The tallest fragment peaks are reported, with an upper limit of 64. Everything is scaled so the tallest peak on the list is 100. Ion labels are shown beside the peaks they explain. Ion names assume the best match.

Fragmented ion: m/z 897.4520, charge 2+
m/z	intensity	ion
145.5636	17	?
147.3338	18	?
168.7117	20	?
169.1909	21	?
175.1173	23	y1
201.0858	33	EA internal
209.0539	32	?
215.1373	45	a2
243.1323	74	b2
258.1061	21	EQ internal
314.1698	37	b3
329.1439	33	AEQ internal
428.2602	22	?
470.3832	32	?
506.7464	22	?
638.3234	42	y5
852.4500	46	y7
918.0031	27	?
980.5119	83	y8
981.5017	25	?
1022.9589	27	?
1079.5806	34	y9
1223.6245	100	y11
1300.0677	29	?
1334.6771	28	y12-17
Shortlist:
* IEAEQGSVQTLTTNFR (99%)
Modified residues: none
Calculated mass: 1792.8955 Da
Mass error: -3.4 ppm
Matched intensity: 67%
Backbone bonds with an ion: 8 of 15
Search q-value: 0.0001
Protein's organism: Nitrospira moscoviensis
Neutral mass: 1792.889 Da
Order taken from the database: I1-E2, E4-Q5, G6-S7, T10-L11, T12-F15

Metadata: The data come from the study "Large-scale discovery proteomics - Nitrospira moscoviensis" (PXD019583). The sample comes from Nitrospira moscoviensis. Deep discovery proteomics of the nitrite-oxidizing bacterium Nitrospira moscoviensis grown on nitrite in a membrane bioreactor, to confirm expression of a genome-scale metabolic model. A soluble/whole-cell protein digest was split into 8 high pH reversed-phase fractions, and a membrane protein fraction was digested with five protease schemes; each was injected in duplicate. The sample: run type: fraction series; strain: M-1; genome: NZ_CP011801.1; material: cells; medium: NOB mineral salts medium with nitrite; setting: membrane bioreactor, steady state; extract: soluble protein fraction, high pH reversed-phase fractionated; fraction: high pH fraction 4. The sample was digested using trypsin. Instrument | Q Exactive.